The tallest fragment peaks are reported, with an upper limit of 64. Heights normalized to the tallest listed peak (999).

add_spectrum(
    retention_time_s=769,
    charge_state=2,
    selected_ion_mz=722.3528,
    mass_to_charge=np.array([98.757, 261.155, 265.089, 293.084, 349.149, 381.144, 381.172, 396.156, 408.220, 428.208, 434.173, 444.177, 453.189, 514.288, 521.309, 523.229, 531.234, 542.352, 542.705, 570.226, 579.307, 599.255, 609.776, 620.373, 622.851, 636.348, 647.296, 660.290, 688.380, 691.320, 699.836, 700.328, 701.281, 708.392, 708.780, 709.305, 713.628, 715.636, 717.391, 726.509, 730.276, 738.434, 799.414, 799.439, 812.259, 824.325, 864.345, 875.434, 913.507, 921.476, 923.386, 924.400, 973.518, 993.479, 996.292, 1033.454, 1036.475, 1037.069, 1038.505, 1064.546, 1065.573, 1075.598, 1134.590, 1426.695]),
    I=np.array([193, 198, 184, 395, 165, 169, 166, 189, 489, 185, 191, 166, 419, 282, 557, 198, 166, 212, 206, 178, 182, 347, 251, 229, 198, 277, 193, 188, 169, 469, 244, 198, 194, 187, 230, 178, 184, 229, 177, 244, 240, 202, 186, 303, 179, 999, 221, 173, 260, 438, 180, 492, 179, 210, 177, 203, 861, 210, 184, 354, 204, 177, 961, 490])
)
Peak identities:
y2 261.155
y3 408.220
y4 521.309
y5 620.373
y7 921.476
y10 1134.590
b3 381.144
b5 523.229
b6 709.305
b7 824.325
b8 923.386
b9 1036.475
y6-18 717.391
b4-18 434.173
b8-18(2+) 453.189
Putative IDs:
* DH(cam)AAAWDVIFNK: 0.45
* D(cam)HAAAWDVIFNK: 0.20
* (cam)-DHAAAWDVIFNK: 0.10
* none of these: 0.25
The doubt is over which residue is modified.
Neutral mass: 1442.691 Da

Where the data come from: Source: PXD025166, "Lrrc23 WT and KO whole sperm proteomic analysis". Species sampled: Mus musculus. Recorded for this sample: material: sperm; genotype: wild type; extract: urea lysate, trypsin digest. Enzyme: trypsin. MS instrument: timsTOF Pro.